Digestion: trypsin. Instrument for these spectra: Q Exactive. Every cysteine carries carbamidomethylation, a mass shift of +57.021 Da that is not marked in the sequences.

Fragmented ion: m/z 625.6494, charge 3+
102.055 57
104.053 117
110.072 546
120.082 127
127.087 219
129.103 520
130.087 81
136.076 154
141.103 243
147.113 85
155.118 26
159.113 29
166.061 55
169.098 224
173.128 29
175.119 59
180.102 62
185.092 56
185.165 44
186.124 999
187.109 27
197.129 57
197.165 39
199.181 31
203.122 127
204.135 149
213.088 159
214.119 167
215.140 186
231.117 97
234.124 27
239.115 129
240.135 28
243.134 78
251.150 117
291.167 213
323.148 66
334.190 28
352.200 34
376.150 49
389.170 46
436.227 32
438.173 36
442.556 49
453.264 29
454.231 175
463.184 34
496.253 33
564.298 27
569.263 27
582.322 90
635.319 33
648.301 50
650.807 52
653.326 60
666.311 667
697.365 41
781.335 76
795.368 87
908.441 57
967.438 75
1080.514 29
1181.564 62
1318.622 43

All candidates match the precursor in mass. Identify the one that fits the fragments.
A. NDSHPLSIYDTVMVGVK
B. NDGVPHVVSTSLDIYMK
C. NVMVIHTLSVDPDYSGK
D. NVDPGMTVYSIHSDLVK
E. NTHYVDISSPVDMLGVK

Selected: C, NVMVIHTLSVDPDYSGK.

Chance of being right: 0.99
Assigned peaks: 104.053 = imm. M; 110.072 = imm. H; 129.103 = y1-H2O; 130.087 = y1-NH3; 136.076 = imm. Y; 147.113 = y1; 185.092 = internal DP-CO; 186.124 = a2; 187.109 = y2-NH3; 197.129 = internal TL-H2O; 203.122 = internal VM-CO; 204.135 = y2; 213.088 = internal DP; 214.119 = b2; 215.140 = internal TL; 231.117 = internal VM; 239.115 = internal HT; 251.150 = internal IH; 291.167 = y3; 334.190 = internal IHT-H2O; 352.200 = internal IHT; 376.150 = internal PDY; 454.231 = y4; 463.184 = internal PDYS; 569.263 = y5; 648.301 = y6-H2O; 650.807 = y12-H2O++; 666.311 = y6; 781.335 = y7; 967.438 = y9; 1080.514 = y10; 1181.564 = y11; 1318.622 = y12